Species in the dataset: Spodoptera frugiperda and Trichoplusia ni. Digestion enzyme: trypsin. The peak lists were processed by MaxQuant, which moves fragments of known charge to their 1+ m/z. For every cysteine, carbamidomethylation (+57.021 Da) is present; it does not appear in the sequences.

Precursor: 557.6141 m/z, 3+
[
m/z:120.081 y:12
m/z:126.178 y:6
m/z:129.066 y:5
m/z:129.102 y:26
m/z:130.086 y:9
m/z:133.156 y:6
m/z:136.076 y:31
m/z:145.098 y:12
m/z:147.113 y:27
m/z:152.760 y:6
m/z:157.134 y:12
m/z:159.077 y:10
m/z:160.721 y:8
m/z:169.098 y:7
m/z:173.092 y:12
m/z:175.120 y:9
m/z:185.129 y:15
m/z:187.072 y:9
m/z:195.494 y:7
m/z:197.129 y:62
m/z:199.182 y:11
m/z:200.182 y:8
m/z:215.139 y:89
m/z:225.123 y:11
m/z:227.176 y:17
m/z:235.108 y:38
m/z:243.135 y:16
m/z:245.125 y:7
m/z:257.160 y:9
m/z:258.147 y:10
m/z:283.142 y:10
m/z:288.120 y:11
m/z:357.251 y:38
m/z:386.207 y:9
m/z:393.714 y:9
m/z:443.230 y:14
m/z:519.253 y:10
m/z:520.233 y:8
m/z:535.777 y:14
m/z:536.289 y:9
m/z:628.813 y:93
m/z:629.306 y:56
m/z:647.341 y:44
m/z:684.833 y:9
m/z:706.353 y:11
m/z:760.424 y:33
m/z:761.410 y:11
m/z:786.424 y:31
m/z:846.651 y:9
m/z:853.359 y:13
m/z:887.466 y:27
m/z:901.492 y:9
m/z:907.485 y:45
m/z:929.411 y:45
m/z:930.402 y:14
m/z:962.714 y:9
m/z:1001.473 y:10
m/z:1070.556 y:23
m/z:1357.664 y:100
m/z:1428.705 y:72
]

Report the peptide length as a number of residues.
The peptide is 14 residues long.

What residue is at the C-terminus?
Lysine (K)

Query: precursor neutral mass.
Result 1669.820 Da; calc: (m/z − 1.00728) × 3.

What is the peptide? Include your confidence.
ELATGEYFLKDEQK [firm, 99%]

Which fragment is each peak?
120.081 is imm. F, 129.102 is y1-H2O, 130.086 is y1-NH3, 136.076 is imm. Y, 145.098 is AT-CO internal, 147.113 is y1, 157.134 is LA-CO internal, 159.077 is TG internal, 173.092 is AT internal, 185.129 is LA internal, 187.072 is GE internal, 215.139 is a2, 225.123 is b2-H2O, 243.135 is b2, 257.160 is y2-H2O, 258.147 is y2-NH3, 288.120 is TGE internal, 386.207 is y3-H2O, 535.777 is y8 2+, 628.813 is y10 2+, 647.341 is y5, 760.424 is y6, 907.485 is y7, 1070.556 is y8, 1357.664 is y11, 1428.705 is y12